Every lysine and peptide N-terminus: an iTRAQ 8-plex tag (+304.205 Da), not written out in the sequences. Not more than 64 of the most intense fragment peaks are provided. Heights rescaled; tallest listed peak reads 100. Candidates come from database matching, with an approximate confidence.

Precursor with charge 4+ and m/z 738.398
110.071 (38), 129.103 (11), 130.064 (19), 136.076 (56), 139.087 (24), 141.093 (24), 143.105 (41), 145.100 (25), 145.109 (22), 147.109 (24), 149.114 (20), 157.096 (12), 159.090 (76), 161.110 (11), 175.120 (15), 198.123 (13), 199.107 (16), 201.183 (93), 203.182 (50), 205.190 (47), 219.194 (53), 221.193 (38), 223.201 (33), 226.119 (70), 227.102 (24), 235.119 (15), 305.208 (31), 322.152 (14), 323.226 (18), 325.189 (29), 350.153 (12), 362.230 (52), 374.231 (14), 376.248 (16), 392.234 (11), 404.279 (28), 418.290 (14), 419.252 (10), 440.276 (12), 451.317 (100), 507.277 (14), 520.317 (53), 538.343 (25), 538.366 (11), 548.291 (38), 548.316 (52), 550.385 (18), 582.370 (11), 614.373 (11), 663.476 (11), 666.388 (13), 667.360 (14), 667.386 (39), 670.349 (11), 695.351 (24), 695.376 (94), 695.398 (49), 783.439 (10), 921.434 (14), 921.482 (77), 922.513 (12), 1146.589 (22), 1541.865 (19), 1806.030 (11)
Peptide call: GWFPEPQVYWEDATGKK
Match confidence: 90%
Alternatives: none in contention
Modified residues: only the fixed ones
Chemical formula: C118[13C]21H204N31[15N]3O36
Calculated mass: 2949.5793 Da
Matched intensity: 35%
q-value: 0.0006
Neutral mass: 2949.563 Da
Assignments:
451.32,y1
614.37,y6^2
362.23,b1
548.32,b2
695.38,b3
921.48,b5
1146.59,b7
520.32,a2
667.39,a3
325.19,internal PQV
136.08,Imm-Y
159.09,Imm-W

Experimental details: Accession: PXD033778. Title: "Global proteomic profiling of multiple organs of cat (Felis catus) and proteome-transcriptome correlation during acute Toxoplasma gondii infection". The biological material was derived from Felis catus. Experimental condition: time: 7 days post-infection. Protein cleavage by trypsin. The data come from TripleTOF 5600.